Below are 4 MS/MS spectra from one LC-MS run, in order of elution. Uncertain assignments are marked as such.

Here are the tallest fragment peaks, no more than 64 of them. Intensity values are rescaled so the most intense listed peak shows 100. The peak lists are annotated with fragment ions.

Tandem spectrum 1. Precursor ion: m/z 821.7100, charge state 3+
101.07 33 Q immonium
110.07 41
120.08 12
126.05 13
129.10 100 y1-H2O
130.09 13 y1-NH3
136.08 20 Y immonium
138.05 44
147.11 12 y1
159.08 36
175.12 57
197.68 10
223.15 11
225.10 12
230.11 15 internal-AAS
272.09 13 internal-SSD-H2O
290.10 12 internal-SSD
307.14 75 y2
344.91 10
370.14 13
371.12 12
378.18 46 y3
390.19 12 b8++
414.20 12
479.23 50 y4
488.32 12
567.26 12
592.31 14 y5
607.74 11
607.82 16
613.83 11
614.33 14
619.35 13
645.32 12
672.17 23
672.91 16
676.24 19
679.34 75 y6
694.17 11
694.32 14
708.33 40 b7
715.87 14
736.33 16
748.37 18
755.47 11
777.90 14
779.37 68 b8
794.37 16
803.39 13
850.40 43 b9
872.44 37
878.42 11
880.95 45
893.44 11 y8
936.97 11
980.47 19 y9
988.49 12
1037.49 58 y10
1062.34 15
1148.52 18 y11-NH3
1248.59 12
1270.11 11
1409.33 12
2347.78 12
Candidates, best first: {"KGGSYSQAASSDSAQGSDVSLTAC(+57.02)K isolated at M+1": "very likely, 90%"}
Modified residues: carbamidomethylation on C24; Calculated mass: 2461.1027 Da

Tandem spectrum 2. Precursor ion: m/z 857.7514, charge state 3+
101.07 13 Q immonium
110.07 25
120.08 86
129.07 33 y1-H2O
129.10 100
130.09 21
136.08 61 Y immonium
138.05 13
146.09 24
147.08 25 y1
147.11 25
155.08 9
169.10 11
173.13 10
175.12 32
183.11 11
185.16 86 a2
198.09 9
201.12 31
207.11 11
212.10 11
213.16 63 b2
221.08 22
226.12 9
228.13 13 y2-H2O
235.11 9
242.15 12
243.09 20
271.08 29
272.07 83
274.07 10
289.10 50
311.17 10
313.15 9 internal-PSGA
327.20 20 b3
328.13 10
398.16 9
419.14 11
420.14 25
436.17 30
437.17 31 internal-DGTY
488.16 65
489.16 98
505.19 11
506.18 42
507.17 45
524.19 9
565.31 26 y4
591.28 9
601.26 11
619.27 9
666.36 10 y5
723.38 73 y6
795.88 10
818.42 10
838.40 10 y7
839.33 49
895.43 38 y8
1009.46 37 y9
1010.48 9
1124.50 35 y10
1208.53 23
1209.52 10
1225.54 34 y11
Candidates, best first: {"VLNPSGAKTDTYVTDNGDGTYRVQ": "very likely, 90%"}
Modified residues: none; Calculated mass: 2570.2249 Da; Organism: Homo sapiens

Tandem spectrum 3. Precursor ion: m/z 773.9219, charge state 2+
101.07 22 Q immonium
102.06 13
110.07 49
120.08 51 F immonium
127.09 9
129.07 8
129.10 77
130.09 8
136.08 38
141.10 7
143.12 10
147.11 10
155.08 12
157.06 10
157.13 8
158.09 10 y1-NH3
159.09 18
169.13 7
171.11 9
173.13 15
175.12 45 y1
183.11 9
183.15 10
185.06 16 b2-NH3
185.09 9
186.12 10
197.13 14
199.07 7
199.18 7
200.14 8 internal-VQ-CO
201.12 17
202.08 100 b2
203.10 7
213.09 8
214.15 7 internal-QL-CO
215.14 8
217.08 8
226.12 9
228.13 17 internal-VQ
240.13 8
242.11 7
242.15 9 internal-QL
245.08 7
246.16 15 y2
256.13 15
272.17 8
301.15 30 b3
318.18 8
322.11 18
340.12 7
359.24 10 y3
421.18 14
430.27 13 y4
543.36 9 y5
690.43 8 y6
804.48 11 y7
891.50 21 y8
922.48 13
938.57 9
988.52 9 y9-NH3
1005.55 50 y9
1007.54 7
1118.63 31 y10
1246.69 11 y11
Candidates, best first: {"SNVQLNSNFLALAR": "near certain, 99%"}
Modified residues: none; Calculated mass: 1545.8263 Da; Organism: Homo sapiens

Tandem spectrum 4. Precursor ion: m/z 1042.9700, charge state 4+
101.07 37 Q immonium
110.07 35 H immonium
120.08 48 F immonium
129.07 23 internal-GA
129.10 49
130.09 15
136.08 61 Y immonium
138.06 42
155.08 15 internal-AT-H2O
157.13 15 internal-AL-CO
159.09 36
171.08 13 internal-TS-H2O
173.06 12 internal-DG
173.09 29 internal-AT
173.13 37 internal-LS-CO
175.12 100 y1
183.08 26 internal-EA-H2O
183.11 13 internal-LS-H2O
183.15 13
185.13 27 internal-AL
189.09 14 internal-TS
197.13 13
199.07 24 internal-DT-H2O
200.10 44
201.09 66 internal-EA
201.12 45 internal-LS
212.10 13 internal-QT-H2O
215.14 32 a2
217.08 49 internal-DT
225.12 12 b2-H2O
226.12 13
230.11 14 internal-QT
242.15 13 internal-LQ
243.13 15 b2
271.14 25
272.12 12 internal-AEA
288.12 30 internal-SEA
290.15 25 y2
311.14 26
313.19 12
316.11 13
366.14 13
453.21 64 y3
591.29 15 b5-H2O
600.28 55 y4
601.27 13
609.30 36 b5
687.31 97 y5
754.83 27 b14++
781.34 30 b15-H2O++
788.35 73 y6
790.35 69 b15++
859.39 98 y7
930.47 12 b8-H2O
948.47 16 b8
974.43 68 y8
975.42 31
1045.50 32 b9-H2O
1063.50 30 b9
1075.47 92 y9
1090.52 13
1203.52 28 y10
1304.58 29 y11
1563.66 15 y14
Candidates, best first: {"ELQTHPELDTDGDGALSEAEAQ(+0.98)ALLSGDTQTDATSFYDR": "likely, 65%", "ELQTHPELDTDGDGALSEAEAQALLSGDTQTDATSFYDR isolated at M+1": "long shot, 25%"}
Organism: Homo sapiens

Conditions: Species sampled: Homo sapiens. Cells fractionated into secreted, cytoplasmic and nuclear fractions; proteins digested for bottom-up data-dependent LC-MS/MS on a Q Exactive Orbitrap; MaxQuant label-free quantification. Recorded for this sample: material: primary fibroblasts; treatment: untreated control; extract: cytoplasmic fraction; method: LC-MS/MS data-dependent, Q Exactive, label-free. Fragmentation = HCD.